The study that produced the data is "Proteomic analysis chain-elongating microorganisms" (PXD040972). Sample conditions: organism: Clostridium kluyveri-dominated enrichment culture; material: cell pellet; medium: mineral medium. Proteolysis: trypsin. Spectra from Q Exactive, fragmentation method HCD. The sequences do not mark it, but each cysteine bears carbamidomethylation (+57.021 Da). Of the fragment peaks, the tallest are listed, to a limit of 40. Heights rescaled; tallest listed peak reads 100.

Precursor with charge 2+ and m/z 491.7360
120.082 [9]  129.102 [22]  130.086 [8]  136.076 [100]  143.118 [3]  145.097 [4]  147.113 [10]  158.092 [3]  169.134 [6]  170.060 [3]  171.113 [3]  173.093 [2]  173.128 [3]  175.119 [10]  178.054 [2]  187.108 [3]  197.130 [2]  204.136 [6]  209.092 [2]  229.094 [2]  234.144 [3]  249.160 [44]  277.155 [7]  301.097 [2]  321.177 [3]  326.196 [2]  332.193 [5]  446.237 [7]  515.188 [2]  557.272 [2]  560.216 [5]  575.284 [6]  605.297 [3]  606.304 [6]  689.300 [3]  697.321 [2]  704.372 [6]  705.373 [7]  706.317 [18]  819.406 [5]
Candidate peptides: {"YLMENNAK": 0.99}
Molecular formula: C42H67N11O14S; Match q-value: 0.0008; Neutral mass: 981.457 Da
Assigned peaks: 136.076 imm(Y), 249.160 a2, 129.102 y1-H2O, 706.317 y6, 147.113 y1, 130.086 y1-NH3, 446.237 y4, 277.155 b2, 575.284 y5, 332.193 y3, 819.406 y7, 689.300 y6-NH3, 557.272 y5-H2O, 229.094 int. NN